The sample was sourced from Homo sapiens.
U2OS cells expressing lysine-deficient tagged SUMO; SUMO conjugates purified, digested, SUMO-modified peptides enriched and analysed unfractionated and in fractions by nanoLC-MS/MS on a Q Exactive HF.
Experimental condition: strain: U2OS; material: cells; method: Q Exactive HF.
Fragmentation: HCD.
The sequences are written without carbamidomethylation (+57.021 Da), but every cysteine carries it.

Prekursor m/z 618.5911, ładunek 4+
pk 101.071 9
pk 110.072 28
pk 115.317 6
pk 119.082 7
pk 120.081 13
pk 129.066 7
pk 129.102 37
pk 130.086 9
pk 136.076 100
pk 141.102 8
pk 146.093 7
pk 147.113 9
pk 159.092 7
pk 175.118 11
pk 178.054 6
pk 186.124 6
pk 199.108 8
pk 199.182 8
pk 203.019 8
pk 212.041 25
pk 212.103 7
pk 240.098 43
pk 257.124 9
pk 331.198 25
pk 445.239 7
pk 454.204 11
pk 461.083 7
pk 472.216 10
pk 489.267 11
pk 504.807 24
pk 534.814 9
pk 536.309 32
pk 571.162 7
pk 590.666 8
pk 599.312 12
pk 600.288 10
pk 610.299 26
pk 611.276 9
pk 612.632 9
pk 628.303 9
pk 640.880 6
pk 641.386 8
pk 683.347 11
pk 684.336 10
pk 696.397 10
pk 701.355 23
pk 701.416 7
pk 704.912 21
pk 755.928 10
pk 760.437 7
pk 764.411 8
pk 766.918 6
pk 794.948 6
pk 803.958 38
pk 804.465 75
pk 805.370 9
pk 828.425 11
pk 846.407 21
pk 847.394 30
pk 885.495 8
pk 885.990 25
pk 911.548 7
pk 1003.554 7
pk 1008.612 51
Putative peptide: ESQKTKYPTQSGKPPLLVSAPSK - 90%
Share of listed intensity explained: 44%
Source protein: ATP-dependent RNA helicase DDX24 (DDX24, Q9GZR7)
Taxon: Homo sapiens
Precursor neutral mass: 2470.335 Da
Assignments:
* 136.076 = imm. Y
* 1008.612 = y10+
* 803.958 = y16++
* 129.102 = y1-H2O+
* 536.309 = y16+++
* 331.198 = y3+
* 504.807 = y10++
* 704.912 = y14++
* 599.312 = internal PTQSGK
* 489.267 = y5+
* 696.397 = y14-NH3++
* 101.071 = imm. Q
* 147.113 = y1+
* 130.086 = y1-NH3+
* 641.386 = y13++ isotope
* 885.495 = y17++
* 590.666 = y17+++
* 445.239 = internal SQKT
* 701.416 = y7+
* 911.548 = y9+
* 640.880 = y13++
* 794.948 = y16-H2O++